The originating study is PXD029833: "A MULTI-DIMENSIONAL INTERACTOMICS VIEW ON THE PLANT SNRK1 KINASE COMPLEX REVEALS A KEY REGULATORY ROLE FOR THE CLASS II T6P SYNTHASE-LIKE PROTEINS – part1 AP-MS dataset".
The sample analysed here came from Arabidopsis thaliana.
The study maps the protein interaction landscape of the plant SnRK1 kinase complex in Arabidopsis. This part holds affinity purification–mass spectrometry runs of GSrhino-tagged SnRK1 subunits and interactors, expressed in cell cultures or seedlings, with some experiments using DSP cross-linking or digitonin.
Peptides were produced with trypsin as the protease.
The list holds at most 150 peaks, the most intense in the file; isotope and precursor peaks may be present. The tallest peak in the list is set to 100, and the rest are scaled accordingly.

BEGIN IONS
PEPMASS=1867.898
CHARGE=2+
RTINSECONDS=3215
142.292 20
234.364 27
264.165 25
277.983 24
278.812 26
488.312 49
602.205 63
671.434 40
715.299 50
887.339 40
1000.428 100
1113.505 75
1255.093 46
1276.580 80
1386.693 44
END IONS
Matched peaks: 488.31 y(4)+ | 887.34 b(8)+ | 1000.43 b(9)+ | 1113.51 b(10)+ | 1276.58 b(11)+ | 1386.69 y(12)+
Best candidate: DGLPEDMEILYVGSLSVDVDSNEQDDVAQILLDK (60%)
Precursor neutral mass: 3733.781 Da